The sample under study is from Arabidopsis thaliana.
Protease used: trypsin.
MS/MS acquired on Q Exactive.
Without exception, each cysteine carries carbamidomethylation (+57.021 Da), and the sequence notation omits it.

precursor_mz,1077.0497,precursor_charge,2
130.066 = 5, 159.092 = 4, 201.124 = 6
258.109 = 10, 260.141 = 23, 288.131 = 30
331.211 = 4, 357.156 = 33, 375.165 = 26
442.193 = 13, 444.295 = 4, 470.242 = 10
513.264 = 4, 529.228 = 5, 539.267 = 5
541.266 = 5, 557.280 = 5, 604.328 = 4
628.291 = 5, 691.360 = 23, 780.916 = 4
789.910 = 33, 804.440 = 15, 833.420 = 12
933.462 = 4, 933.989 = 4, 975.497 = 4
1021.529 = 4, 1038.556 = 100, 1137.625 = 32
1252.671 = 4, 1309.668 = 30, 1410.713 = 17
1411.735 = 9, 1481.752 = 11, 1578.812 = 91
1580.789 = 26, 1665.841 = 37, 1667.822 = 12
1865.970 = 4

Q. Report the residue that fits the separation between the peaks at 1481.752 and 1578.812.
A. The separation is 97.060, consistent with proline (P) at residue mass 97.053.

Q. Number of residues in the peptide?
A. 20 residues in total.

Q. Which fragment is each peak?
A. 331.211 = y3+ +GVR, 444.295 = y4+ +L, 604.328 = y5+ +C, 691.360 = y6+ +S, 804.440 = y7+ +L, 1038.556 = y9+ +PH, 1137.625 = y10+ +V, 1252.671 = y11+ +D, 1309.668 = y12+ +G, 1410.713 = y13+ +T, 1481.752 = y14+ +A, 1578.812 = y15+ +P, 789.910 = y15++, 1665.841 = y16+ +S, 833.420 = y16++, 1865.970 = y18+ +SI, 288.131 = b2+ +TW, 375.165 = b3+ +S, 1021.529 = y9-NH3+, 780.916 = y15-H2O++, 357.156 = b3-H2O+, 470.242 = b4-H2O+, 557.280 = b5-H2O+, 260.141 = a2+, 201.124 = internal SI, 442.193 = internal PATGD, 541.266 = internal PATGDV, 159.092 = immonium W

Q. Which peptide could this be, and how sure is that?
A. TWSISPATGDVPHLSCLGVR (high, 99%)

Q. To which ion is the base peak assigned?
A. The peak at m/z 1038.556 is y9+: the last 9 residues (PHLSCLGVR), charge 1+.

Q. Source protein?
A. Thiohydroximate-O-sulfate sulfur/sulfate-lyase (nitrile-forming) NSP1 (NSP1, Q9SDM9), residues 204 to 223; number of other genes with the same peptide: 3.